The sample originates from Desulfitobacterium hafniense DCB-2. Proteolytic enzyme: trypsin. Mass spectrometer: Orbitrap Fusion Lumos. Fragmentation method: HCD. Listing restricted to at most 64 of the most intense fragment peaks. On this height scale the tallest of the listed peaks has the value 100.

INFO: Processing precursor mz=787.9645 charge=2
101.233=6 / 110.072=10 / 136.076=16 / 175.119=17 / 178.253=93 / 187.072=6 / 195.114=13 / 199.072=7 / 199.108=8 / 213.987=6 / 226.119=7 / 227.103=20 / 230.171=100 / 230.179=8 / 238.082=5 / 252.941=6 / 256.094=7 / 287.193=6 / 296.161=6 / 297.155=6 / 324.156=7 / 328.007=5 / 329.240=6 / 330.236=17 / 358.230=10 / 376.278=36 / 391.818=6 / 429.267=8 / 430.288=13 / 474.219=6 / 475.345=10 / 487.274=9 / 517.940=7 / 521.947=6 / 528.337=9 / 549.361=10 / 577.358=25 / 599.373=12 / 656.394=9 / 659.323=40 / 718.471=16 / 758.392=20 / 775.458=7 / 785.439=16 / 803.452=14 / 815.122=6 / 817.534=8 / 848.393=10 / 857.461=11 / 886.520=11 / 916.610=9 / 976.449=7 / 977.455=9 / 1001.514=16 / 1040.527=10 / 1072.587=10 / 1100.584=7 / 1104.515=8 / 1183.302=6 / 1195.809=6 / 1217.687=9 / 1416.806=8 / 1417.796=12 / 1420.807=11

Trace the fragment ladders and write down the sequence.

A neutral mass of 1573.914 Da follows from the precursor at m/z 787.9645 with charge 2+.

Starting from water plus a proton (19.018), the y series reads from the C-terminus:
y1 376.278: +357.260 = K(+229.16)
y2 475.345: +99.067 = V
y(n) 718.471: +243.126 = possibly R + S
y(n) 817.534: +99.063 = V
y(n) 916.610: +99.076 = V
Mass difference, last y ion to MH+: 658.31 = an open gap

The b-ion series, read from the N-terminus, with a start of 1.007 (one proton):
b1 358.230: +357.223 = Q with the terminal +229.16
b2 487.274: +129.044 = E
b4 659.323: +172.049 = possibly D + G
b5 758.392: +99.069 = V
b6 857.461: +99.069 = V
b8 1001.514: +144.053 = possibly G + S
b9 1100.584: +99.070 = V
Whole peptide (MH+, less water) minus the last b ion: 456.33 = possibly K(+229.16) + V

These steps get as far as [+229.1629]-QE<172.049>VV<144.053>VVK[+229.1629], leaving the gaps open.

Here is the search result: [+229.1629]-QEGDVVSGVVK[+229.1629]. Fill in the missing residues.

172.049: GD, 172.048 by calculation
144.053: SG, 144.053 by calculation
The whole peptide comes to 1573.908 Da, against 1573.914 measured.

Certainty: 99%
Fragment annotation:
  376.278 y1
  475.345 y2
  718.471 y5
  817.534 y6
  916.610 y7
  358.230 b1
  487.274 b2
  659.323 b4
  758.392 b5
  857.461 b6
  1001.514 b8
  1100.584 b9
  330.236 a1
  1072.587 a9
  230.171 tag ion